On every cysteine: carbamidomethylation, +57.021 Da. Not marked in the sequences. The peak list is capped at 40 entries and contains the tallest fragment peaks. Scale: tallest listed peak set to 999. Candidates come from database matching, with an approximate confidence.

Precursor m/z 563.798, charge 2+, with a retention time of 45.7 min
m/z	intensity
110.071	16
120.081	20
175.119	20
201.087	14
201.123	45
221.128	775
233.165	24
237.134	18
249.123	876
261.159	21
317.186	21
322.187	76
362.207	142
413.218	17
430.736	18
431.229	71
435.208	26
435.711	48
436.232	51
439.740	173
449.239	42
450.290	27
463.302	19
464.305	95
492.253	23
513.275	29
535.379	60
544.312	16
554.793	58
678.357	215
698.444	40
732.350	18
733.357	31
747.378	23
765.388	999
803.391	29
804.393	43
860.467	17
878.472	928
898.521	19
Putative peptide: TFISLENFR - high, 99%
Modifications: none
Bonds covered: 7 of 8
Order taken from the database: L5-E6
Ion assignments: {"immonium F": 120.081, "y1": 175.119, "internal IS": 201.123, "a2": 221.128, "internal FI-28": 233.165, "b2": 249.123, "internal FI": 261.159, "y2": 322.187, "b3": 362.207, "y7-18^2": 430.736, "b4-18": 431.229, "y3": 436.232, "y7^2": 439.740, "b4": 449.239, "y8^2": 513.275, "b5-18": 544.312, "p-18^2": 554.793, "y5": 678.357, "y6-18": 747.378, "y6": 765.388, "y7-18": 860.467, "y7": 878.472}

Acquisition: Ions fragmented via HCD. Origin: chemical peptide synthesis.